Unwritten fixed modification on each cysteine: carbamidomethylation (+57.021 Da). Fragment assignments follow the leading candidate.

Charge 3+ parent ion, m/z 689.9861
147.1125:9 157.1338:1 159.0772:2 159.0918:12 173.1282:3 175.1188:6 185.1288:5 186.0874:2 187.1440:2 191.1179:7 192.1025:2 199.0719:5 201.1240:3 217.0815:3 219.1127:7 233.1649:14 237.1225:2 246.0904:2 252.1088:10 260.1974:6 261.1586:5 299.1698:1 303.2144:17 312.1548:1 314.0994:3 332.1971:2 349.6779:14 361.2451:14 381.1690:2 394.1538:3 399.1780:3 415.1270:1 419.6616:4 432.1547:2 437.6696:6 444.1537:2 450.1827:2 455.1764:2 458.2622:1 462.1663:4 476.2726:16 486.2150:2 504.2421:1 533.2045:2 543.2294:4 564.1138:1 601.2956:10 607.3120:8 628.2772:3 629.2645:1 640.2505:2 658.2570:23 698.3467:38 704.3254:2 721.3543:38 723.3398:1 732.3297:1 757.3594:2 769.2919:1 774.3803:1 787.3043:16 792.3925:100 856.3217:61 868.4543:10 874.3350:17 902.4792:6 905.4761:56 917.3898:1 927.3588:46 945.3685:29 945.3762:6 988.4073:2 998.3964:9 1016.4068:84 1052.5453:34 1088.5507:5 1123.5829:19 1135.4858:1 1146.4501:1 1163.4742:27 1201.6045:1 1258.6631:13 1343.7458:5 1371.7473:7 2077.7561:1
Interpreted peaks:
y1 +K 147.1125
y2 +L 260.1974
y3 +T 361.2451
y4 +D 476.2726
y5 +M 607.3120
y6 +N 721.3543
y7 +A 792.3925
y8 +L 905.4761
y9 +F 1052.5453
y10 +A 1123.5829
b2 +HN 252.1088
b3 +F 399.1780
b5 +SG 543.2294
b6 +D 658.2570
b7 +E 787.3043
b7^2+ 394.1538
b8 +S 874.3350
b8^2+ 437.6696
b9 +A 945.3685
b10 +A 1016.4068
b11 +F 1163.4742
y4-H2O 458.2622
y6-NH3 704.3254
y7-H2O 774.3803
b3-H2O 381.1690
b6-H2O 640.2505
b7-H2O 769.2919
b8-H2O 856.3217
b9-H2O 927.3588
b10-H2O 998.3964
b11-NH3 1146.4501
a10 988.4073
a11 1135.4858
LA-CO internal 157.1338
SA internal 159.0772
LA internal 185.1288
AN internal 186.0874
AF-CO internal 191.1179
ES-H2O internal 199.0719
ES internal 217.0815
AF internal 219.1127
FL-CO internal 233.1649
NM internal 246.0904
FL internal 261.1586
LAN internal 299.1698
AFL internal 332.1971
ANMD internal 432.1547
NMDT internal 462.1663
Likeliest peptide: HNFSGDESAAFLANMDTLK, secure, 99%
Modifications: none
Theoretical neutral mass: 2066.9368 Da
Mass error: -0.1 ppm
Matched intensity: 79%
Protein's organism: Nitrososphaera viennensis
Neutral mass: 2066.936 Da
Peptide ends: one end was not made by the enzyme

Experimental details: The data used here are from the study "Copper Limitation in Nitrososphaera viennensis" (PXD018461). The biological source of the sample is Nitrososphaera viennensis EN76. Sample details: strain: EN76; material: cells; treatment: copper limitation (TETA chelator); time: 13 days; extract: TRIzol protein extract. Enzyme used for proteolysis: trypsin. Acquisition instrument: Q Exactive Plus. Fragments with a clear isotope pattern were recalculated as singly charged ions.